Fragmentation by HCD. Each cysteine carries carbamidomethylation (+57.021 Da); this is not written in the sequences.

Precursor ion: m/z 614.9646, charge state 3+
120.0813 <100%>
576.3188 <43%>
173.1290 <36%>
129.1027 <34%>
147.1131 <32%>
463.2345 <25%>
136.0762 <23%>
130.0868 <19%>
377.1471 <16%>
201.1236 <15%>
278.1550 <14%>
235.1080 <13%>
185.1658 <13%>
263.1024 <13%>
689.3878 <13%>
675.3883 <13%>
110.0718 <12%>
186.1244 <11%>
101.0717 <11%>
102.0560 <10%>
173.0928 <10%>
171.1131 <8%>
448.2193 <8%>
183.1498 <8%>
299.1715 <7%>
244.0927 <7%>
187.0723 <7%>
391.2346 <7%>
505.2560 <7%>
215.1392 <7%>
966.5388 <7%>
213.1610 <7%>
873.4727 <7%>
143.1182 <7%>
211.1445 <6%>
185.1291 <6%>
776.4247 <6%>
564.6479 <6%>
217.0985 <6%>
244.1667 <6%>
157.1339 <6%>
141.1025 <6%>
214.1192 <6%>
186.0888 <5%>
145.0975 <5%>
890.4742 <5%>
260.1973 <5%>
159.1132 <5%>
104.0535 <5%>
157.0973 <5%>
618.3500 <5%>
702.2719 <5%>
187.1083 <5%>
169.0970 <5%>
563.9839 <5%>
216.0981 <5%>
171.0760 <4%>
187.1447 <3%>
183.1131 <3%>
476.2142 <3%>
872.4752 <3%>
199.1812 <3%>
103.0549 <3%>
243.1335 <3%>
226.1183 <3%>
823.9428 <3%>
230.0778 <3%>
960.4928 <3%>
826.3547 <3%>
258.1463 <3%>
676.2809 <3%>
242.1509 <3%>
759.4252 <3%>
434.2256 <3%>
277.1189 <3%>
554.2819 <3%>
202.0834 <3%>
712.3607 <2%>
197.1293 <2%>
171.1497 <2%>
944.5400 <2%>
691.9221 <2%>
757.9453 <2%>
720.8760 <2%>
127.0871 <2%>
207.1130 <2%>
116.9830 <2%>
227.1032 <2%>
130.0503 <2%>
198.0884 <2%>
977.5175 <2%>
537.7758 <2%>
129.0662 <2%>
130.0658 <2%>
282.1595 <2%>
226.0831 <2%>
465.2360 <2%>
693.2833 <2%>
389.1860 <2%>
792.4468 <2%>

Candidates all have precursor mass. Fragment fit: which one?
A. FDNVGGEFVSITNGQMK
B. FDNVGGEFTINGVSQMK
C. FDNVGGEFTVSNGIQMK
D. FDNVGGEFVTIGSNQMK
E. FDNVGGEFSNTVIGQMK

Candidate E.

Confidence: high
Peak identities: {"F immonium": 120.0813, "y5": 576.3188, "internal-TV-28": 173.1290, "y1-18": 129.1027, "y1": 147.1131, "y4": 463.2345, "y1-17": 130.0868, "b3": 377.1471, "internal-TV": 201.1236, "y2": 278.1550, "a2": 235.1080, "internal-VI-28": 185.1658, "b2": 263.1024, "y6": 675.3883, "internal-NV-28": 186.1244, "Q immonium": 101.0717, "E immonium": 102.0560, "internal-IG": 171.1131, "a4": 448.2193, "internal-IGQ": 299.1715, "internal-GGE": 244.0927, "internal-GE": 187.0723, "internal-VI": 213.1610, "internal-IG-28": 143.1182, "internal-NV": 214.1192, "internal-GQ": 186.0888, "y8": 890.4742, "M immonium": 104.0535, "internal-VG": 157.0973, "b7-17": 702.2719, "internal-NT": 216.0981, "internal-TV-18": 183.1131, "b4": 476.2142, "y8-18": 872.4752, "internal-DN": 230.0778, "y9-17": 960.4928, "internal-EF": 277.1189, "y10-17(2+)": 554.2819, "internal-SN": 202.0834, "internal-NT-18": 198.0884, "y9": 977.5175, "internal-GGE-18": 226.0831, "y3-17": 389.1860}